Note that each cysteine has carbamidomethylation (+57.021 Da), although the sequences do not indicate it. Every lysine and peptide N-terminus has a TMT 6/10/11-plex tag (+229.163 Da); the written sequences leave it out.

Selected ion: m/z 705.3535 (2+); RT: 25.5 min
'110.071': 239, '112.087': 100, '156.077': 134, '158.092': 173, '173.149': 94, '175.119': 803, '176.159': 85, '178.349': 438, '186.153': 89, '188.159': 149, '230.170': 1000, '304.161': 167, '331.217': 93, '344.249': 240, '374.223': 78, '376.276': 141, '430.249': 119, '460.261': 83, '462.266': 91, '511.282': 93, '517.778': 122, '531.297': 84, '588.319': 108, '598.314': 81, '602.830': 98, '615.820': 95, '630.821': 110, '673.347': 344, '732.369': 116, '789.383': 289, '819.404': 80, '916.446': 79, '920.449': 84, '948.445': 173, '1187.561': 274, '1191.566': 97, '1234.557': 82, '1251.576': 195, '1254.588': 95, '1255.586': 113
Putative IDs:
1) TEQSGSELSSR [0.99]
Modified residues: only the fixed ones; Backbone bonds with an ion: 7 of 10; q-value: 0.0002; Taxon: Mus musculus; Precursor neutral mass: 1408.692 Da; Order taken from the database: S4-G5, L8-S10
Identified fragments: whole tag (230.170) | y_1 (175.119) | y_1-NH3 (158.092) | b_7 (948.445) | b_5 (732.369) | b_3 (588.319) | Imm-R-NH3 (112.087) | b_1 (331.217) | y_4 (462.266) | a_7 (920.449) | b_2 (460.261) | b_6 (819.404)

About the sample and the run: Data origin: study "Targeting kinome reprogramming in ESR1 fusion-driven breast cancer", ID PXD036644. Organisms in this study: Homo sapiens and Mus musculus. Sample conditions: material: patient-derived xenograft tumor; clinical group: ER-positive breast cancer; fraction: 05. The proteins were cleaved with trypsin. Data were collected with HCD fragmentation on LTQ Orbitrap.